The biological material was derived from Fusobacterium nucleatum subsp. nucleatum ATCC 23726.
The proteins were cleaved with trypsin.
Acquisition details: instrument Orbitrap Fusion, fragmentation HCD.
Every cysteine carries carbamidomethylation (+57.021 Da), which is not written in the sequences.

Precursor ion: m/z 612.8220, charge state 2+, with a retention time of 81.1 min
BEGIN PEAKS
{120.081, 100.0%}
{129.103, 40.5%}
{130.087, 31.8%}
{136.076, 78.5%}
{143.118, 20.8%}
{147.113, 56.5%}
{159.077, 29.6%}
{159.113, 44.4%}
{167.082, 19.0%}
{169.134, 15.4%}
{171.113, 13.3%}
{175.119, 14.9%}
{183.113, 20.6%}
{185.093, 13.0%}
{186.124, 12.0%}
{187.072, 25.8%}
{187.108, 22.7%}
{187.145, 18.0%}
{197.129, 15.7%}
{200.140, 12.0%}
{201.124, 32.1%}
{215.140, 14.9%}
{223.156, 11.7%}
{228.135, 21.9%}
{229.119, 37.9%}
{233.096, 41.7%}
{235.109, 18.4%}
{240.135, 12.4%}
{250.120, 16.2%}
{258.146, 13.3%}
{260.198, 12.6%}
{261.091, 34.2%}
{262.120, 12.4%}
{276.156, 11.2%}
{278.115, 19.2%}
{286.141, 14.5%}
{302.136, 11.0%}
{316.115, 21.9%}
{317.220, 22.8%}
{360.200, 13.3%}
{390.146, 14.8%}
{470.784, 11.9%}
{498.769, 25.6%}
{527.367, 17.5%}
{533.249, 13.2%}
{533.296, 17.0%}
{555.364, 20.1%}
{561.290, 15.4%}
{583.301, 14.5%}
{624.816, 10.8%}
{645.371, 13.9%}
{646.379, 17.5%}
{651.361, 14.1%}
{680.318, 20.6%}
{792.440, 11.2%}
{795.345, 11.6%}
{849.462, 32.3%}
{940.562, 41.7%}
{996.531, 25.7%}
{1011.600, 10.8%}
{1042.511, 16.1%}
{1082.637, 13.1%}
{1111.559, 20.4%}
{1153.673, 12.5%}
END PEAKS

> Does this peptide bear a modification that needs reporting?
Yes. Modification(s): deamidation on N8.

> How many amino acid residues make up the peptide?
Residues: 11.

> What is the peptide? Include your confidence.
IDFGFGRN(+0.98)GIK
Confidence: 0.95

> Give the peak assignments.
y_1 (147.113), y_2 (260.198), y_3 (317.220), y_6 (645.371), y_7 (792.440), y_8 (849.462), y_9 (996.531), y_9^2 (498.769), y_10 (1111.559), b_2 (229.119), y_1-H2O (129.103), y_1-NH3 (130.087), a_2 (201.124), internal GFG (262.120), internal N(+0.98)GI (286.141), immonium F (120.081)

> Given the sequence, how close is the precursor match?
-0.3 ppm, based on a calculated m/z of 612.8222.

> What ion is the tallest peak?
The peak at m/z 120.081 comes from immonium F, that is, the immonium ion of phenylalanine.